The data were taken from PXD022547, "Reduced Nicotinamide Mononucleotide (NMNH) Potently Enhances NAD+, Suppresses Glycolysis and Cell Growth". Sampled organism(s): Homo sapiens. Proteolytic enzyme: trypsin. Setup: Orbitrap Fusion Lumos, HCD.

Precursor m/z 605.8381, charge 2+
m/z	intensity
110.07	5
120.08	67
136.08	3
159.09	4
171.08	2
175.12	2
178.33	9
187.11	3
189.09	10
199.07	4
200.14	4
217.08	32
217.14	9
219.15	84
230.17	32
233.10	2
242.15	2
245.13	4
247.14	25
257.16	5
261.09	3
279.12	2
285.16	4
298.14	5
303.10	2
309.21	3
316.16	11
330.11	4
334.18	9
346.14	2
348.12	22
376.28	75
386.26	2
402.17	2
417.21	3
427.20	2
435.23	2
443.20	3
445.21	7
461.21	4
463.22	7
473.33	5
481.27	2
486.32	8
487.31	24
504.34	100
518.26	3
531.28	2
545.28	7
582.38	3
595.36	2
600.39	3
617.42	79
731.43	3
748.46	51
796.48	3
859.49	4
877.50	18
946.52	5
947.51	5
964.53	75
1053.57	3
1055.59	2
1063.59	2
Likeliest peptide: FVSEMLQK[+229.1629]
Confidence: very high
Close rivals: none close
Modifications: a TMT 6/10/11-plex tag on K8
Elemental formula: C52[13C]4H92N11[15N]O15S
Bonds covered: 6 of 7
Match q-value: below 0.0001
From protein: Guanine deaminase (GDA, Q9Y2T3)
Neutral mass: 1209.662 Da
Order taken from the database: F1-V2
Fragment ions: imm(F) (120.08) | internal VS (187.11) | internal SE-CO (189.09) | internal SE-H2O (199.07) | internal SE (217.08) | internal ML-CO (217.14) | a2 (219.15) | tag ion (230.17) | internal EM-CO (233.10) | internal LQ (242.15) | internal ML (245.13) | b2 (247.14) | internal EM (261.09) | b3-H2O (316.16) | internal SEM-H2O (330.11) | b3 (334.18) | internal SEM (348.12) | y1 (376.28) | a4 (435.23) | b4-H2O (445.21) | internal SEML (461.21) | b4 (463.22) | y2-H2O (486.32) | y2-NH3 (487.31) | y2 (504.34) | y3-NH3 (600.39) | y3 (617.42) | y4-NH3 (731.43) | y4 (748.46) | y5-H2O (859.49) | y5 (877.50) | y6-H2O (946.52) | y6-NH3 (947.51) | y6 (964.53)